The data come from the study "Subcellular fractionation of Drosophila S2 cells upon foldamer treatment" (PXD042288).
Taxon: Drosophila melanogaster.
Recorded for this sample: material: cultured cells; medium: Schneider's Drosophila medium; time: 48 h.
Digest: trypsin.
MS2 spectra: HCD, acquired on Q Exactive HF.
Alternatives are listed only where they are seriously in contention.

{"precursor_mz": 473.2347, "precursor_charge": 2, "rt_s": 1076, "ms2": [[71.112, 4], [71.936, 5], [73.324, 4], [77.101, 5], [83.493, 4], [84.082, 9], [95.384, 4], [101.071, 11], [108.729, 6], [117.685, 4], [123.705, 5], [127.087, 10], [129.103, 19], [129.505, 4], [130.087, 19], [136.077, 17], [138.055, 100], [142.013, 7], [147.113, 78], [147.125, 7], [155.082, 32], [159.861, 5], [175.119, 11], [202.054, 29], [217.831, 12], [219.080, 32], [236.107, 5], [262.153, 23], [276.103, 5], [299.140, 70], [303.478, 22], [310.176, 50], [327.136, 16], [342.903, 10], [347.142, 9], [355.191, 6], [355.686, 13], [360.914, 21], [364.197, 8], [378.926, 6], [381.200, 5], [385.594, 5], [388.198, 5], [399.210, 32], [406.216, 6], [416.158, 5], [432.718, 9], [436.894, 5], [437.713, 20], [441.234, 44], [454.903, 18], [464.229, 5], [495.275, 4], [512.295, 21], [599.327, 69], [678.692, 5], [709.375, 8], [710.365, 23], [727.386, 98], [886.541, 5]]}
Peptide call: AM[Oxidation]QSLHSR
Assignment confidence: firm
Mods: oxidation on M2; Formula: C37H64N14O13S; Share of listed intensity explained: 43%; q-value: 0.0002; Measured neutral mass: 944.455 Da
Annotation:
| m/z | ion |
|---|---|
| 101.071 | Imm-Q |
| 155.082 | b2-CH4SO |
| 175.119 | y1 |
| 219.080 | b2 |
| 262.153 | y2 |
| 347.142 | b3 |
| 355.191 | y6-H2O^2+ |
| 355.686 | y6-NH3^2+ |
| 364.197 | y6^2+ |
| 381.200 | y3-H2O |
| 399.210 | y3 |
| 416.158 | b4-H2O |
| 437.713 | y7^2+ |
| 441.234 | p-CH4SO^2+ |
| 464.229 | p-H2O^2+ |
| 512.295 | y4 |
| 599.327 | y5 |
| 709.375 | y6-H2O |
| 710.365 | y6-NH3 |
| 727.386 | y6 |